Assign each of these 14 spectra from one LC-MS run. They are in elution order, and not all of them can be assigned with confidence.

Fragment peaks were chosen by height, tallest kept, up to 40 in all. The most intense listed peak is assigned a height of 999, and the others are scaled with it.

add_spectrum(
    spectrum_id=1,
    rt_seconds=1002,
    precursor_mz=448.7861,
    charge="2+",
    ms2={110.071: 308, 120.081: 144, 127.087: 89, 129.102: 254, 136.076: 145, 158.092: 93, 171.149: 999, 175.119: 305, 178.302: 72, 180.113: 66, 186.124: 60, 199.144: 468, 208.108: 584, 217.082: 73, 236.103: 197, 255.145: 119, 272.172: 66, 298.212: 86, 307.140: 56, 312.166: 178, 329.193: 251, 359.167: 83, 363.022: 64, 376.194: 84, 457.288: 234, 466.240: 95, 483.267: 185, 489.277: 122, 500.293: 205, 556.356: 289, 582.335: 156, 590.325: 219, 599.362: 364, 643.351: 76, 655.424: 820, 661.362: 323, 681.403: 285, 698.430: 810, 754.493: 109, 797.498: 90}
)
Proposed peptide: VVVVK[Carbamyl]GPR, fairly high, 90%
Labelled peaks: {"y1": 175.119, "y2": 272.172, "y3": 329.193, "y4": 500.293, "y5": 599.362, "y6": 698.430, "y7": 797.498, "b2": 199.144, "b3": 298.212, "y1-NH3": 158.092, "y2-NH3": 255.145, "y3-NH3": 312.166, "y4-NH3": 483.267, "y5-NH3": 582.335, "y6-NH3": 681.403, "a2": 171.149}

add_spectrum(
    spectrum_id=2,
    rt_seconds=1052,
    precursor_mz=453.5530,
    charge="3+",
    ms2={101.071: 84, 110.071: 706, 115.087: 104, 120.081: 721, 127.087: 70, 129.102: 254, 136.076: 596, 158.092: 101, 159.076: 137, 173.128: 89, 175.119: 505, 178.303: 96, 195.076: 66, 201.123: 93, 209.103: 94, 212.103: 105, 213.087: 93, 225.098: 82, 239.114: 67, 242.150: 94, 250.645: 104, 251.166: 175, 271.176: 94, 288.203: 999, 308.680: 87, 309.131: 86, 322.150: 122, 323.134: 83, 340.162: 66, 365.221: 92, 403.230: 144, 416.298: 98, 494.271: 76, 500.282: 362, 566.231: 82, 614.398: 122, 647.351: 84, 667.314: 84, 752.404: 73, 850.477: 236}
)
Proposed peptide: GNHSSTQFPDLR, high, 99%
From protein: Malate dehydrogenase (O3P69_013232, A0AAW0TZ56)
Termini: one end was not made by the enzyme
Labelled peaks: {"y1": 175.119, "y2": 288.203, "y3": 403.230, "y4": 500.282, "y4 2+": 250.645, "y5": 647.351, "b3": 309.131, "y1-NH3": 158.092, "y2-NH3": 271.176, "b6-H2O": 566.231, "internal PD": 213.087, "internal HS": 225.098, "immonium Q": 101.071, "immonium H": 110.071, "immonium F": 120.081}

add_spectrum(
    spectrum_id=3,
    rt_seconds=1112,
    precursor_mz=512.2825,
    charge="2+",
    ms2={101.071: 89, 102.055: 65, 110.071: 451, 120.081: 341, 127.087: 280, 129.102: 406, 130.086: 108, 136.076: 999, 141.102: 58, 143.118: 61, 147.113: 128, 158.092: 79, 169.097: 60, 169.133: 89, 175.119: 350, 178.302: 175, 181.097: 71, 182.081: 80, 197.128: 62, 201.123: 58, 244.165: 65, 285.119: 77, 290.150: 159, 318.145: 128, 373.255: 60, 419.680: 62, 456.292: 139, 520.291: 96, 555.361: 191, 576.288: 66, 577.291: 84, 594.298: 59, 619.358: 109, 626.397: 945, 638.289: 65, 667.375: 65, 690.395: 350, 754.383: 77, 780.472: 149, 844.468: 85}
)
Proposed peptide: AHAAATAVQAL, low, 50% or another sequence or form, low, 50%
Labelled peaks: {"b7": 594.298, "b7-H2O": 576.288, "immonium Q": 101.071, "immonium H": 110.071}

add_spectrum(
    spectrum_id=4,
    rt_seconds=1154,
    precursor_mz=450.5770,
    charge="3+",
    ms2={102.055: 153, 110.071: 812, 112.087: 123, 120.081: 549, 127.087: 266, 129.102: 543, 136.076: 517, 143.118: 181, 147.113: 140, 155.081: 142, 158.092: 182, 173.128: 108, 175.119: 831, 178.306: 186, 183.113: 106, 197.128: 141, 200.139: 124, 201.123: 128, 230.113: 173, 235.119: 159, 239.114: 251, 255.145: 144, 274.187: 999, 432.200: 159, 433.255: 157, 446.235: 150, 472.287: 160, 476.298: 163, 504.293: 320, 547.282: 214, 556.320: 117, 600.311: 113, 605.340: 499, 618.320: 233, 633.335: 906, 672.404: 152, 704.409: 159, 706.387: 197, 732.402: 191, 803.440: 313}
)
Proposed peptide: RYLAEVATGDVR, high, 99%
Termini: one end was not made by the enzyme
Labelled peaks: {"y1": 175.119, "y2": 274.187, "y4": 446.235, "y5": 547.282, "y6": 618.320, "b3": 433.255, "b4": 504.293, "b5": 633.335, "b6": 732.402, "b7": 803.440, "y1-NH3": 158.092, "y6-H2O": 600.311, "a4": 476.298, "a5": 605.340, "a6": 704.409, "internal ATG": 230.113, "immonium E": 102.055, "immonium R-NH3": 112.087, "immonium Y": 136.076}

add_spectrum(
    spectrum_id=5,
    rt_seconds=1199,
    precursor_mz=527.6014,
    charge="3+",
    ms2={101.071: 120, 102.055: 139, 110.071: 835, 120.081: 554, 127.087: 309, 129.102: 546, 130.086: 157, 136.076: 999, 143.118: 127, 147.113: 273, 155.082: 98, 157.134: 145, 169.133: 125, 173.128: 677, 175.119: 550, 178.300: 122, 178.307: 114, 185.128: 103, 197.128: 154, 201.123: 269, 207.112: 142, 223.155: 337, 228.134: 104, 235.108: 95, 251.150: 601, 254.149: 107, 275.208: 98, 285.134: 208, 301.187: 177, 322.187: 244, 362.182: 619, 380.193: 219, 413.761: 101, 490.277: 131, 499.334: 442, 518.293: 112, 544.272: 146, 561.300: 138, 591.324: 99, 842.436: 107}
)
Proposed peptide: TVEAYASGQINEK[Carbamyl]K, very low, 35% or another sequence or form, medium, 65%
Labelled peaks: {"y1": 147.113, "y4": 561.300, "b2": 201.123, "y1-H2O": 129.102, "y1-NH3": 130.086, "y2-NH3": 301.187, "y4-NH3": 544.272, "y7-NH3": 842.436, "a2": 173.128, "immonium Q": 101.071, "immonium E": 102.055, "immonium Y": 136.076}

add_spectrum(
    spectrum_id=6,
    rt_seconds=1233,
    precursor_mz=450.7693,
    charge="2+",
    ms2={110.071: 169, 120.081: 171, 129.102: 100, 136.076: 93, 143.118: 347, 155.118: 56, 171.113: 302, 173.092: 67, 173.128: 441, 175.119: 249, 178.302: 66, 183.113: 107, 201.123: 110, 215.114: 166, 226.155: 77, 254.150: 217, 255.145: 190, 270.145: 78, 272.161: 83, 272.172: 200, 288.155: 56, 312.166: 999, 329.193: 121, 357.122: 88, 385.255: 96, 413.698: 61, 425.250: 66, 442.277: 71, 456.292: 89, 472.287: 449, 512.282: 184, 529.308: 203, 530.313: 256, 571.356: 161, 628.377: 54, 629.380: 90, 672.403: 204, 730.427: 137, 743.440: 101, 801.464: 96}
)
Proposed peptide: NISISLPR at M+1, high, 99%
From protein: C2H2-type domain-containing protein (O3P69_001236, A0AAW0UPE1)
Labelled peaks: {"y1": 175.119, "y2": 272.172, "y3": 385.255, "y4": 472.287, "y6": 672.403, "y2-NH3": 255.145, "internal SIS-H2O": 270.145, "internal SIS": 288.155}

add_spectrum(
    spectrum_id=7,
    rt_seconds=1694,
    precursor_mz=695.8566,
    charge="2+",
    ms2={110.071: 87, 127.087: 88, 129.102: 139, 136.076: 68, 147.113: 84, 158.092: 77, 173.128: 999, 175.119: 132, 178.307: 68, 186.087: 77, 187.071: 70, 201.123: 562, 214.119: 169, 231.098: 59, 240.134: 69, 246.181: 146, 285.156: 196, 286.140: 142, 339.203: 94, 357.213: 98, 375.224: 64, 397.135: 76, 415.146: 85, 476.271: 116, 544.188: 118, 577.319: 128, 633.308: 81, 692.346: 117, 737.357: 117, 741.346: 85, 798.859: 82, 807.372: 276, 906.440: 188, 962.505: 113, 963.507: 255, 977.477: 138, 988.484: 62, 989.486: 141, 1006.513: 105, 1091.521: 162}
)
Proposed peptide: SLVNAVDDTTEVK, high, 99%
From protein: Hemocyanin subunit 2 (A0A0U1ZZD3)
Termini: one end was not made by the enzyme
Labelled peaks: {"y1": 147.113, "y2": 246.181, "y3": 375.224, "y4": 476.271, "y5": 577.319, "y6": 692.346, "y7": 807.372, "y8": 906.440, "y9": 977.477, "y10": 1091.521, "b2": 201.123, "y1-H2O": 129.102, "y3-H2O": 357.213, "a2": 173.128, "internal NA-CO": 158.092, "internal NA": 186.087, "internal VN": 214.119, "internal TE": 231.098, "internal VNA": 285.156, "internal AVD": 286.140}

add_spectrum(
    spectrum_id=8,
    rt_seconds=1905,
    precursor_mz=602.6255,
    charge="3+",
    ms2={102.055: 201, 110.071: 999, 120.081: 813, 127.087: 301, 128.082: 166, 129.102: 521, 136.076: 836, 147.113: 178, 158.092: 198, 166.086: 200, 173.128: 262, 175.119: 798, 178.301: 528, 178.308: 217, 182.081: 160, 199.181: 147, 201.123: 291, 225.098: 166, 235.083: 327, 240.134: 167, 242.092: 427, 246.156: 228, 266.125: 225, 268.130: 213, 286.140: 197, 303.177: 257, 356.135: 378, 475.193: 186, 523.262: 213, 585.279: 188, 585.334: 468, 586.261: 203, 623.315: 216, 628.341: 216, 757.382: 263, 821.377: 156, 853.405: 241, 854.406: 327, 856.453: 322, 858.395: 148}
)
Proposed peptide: HQSGIETTVTEFTEAR, fairly high, 85% or another sequence or form, very low, 15%
From protein: Laminin subunit gamma-1 (O3P69_006102, A0AAW0U5X4)
Termini: one end was not made by the enzyme
Labelled peaks: {"y1": 175.119, "y2": 246.156, "y5": 623.315, "y7": 853.405, "b2": 266.125, "b5": 523.262, "b8": 854.406, "y1-NH3": 158.092, "immonium E": 102.055, "immonium H": 110.071, "immonium F": 120.081}

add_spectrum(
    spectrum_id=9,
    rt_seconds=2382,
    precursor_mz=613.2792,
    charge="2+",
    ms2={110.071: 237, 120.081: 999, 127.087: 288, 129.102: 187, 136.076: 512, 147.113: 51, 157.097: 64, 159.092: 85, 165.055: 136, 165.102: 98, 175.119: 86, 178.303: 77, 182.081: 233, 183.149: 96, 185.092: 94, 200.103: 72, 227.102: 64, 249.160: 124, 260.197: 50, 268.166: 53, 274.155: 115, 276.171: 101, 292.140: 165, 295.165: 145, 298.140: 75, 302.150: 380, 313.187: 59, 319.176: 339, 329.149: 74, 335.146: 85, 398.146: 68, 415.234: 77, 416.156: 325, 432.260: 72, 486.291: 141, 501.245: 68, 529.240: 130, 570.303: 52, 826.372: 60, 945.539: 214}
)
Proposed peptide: YDHLPEAAFY, high, 99%
From protein: ATP synthase subunit beta (O3P69_008867, A0AAW0TPS3)
Termini: one end was not made by the enzyme
Labelled peaks: {"y1": 182.081, "y2": 329.149, "b3": 416.156, "b4": 529.240, "b7": 826.372, "b3-H2O": 398.146, "a4": 501.245, "internal PE": 227.102, "internal PEA": 298.140, "immonium H": 110.071, "immonium F": 120.081, "immonium Y": 136.076}

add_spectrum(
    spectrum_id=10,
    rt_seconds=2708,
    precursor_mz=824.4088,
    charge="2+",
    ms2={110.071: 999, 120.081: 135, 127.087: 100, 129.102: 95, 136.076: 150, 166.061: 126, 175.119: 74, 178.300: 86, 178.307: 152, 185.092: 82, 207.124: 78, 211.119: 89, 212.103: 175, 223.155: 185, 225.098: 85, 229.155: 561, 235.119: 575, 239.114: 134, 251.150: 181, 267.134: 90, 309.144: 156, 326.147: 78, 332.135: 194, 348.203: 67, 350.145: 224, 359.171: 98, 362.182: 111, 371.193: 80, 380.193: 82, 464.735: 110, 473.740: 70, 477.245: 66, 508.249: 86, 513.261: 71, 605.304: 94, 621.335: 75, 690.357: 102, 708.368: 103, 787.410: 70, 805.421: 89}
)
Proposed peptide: unknown

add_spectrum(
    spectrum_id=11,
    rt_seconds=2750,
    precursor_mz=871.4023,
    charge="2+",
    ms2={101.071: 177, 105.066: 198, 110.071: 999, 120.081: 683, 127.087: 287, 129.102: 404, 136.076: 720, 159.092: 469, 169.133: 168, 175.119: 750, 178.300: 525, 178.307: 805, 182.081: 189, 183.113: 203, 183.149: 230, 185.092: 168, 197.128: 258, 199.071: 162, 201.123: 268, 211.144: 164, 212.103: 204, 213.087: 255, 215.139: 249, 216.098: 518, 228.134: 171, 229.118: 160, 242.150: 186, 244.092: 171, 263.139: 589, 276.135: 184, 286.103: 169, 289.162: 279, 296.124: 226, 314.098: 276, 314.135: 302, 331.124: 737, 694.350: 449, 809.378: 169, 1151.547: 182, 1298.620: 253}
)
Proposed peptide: SQDLFQVN[Deamidated]DLYENR, low, 60% or SQDLFQ[Deamidated]VNDLYENR, low, 40%
Same sequence; the site is what is uncertain.
From protein: Transgelin (O3P69_001276, A0AAW0USA0)
Labelled peaks (best match): {"y1": 175.119, "y2": 289.162, "y5": 694.350, "y6": 809.378, "b2": 216.098, "b3": 331.124, "b2-NH3": 199.071, "b3-NH3": 314.098, "immonium Q": 101.071, "immonium F": 120.081, "immonium Y": 136.076}

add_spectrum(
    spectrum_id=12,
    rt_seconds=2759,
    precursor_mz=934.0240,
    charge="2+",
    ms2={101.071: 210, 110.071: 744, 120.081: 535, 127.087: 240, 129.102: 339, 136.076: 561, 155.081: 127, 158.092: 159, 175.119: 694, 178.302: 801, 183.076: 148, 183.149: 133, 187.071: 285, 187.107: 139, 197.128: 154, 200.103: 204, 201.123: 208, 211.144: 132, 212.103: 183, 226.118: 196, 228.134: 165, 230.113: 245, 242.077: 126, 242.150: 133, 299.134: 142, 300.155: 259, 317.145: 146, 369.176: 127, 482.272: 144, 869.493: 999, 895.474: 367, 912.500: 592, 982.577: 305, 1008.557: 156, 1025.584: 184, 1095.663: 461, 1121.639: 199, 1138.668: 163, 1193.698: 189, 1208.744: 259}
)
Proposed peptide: unassigned

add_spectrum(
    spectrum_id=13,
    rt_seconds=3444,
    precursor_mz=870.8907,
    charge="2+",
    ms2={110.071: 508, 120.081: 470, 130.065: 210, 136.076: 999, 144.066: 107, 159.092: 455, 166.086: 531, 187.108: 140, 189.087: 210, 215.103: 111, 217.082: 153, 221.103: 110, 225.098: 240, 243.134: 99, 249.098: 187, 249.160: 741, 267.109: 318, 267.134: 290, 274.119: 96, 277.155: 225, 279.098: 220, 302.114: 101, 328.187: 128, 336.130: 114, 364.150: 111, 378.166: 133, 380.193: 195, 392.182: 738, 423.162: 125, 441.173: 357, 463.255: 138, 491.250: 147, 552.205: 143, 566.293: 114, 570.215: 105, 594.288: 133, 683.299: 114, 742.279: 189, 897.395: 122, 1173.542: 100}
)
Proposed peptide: LYDVLEHSTDWDTF, fairly high, 90%
Termini: one end was not made by the enzyme
Labelled peaks: {"y1": 166.086, "y2": 267.134, "b2": 277.155, "b3": 392.182, "b4": 491.250, "b10": 1173.542, "y3-H2O": 364.150, "a2": 249.160, "a4": 463.255, "internal DV-CO": 187.108, "internal ST": 189.087, "internal DV": 215.103, "internal TD": 217.082, "internal HS": 225.098, "internal LE": 243.134, "internal EH-H2O": 249.098, "internal EH": 267.109, "internal DW-CO": 274.119, "internal YD": 279.098, "internal DW": 302.114, "internal DVL": 328.187, "internal YDV": 378.166, "internal LEH": 380.193, "internal HSTD": 441.173, "immonium H": 110.071, "immonium F": 120.081, "immonium Y": 136.076, "immonium W": 159.092}

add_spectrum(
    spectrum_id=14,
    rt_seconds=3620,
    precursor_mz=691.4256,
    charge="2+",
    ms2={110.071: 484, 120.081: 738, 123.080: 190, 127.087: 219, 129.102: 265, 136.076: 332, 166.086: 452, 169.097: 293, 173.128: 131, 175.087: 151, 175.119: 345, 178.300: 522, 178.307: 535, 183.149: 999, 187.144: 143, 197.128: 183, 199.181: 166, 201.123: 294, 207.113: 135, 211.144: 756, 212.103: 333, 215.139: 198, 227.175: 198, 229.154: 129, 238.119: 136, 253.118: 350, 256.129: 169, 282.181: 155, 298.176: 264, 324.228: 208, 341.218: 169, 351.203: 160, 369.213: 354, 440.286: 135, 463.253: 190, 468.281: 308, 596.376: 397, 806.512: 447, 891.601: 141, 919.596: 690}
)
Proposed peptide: KPGTLVPLLPLSF, fairly high, 90%
From protein: Plasminogen receptor (KT) (O3P69_001704, A0AAW0UYX0)
Termini: one end was not made by the enzyme
Labelled peaks: {"y1": 166.086, "y2": 253.118, "y4": 463.253, "b6": 596.376, "b8": 806.512, "b9": 919.596, "a9": 891.601, "internal PGT-H2O": 238.119, "internal PGT": 256.129, "internal PLS": 298.176, "internal PLL": 324.228, "internal PGTL": 369.213, "internal PGTLV": 468.281, "immonium F": 120.081}

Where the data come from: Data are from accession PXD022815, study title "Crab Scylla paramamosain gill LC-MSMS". Origin (species): Scylla paramamosain. Protease for the digest: trypsin. MS2 spectra: HCD, acquired on Orbitrap Fusion Lumos.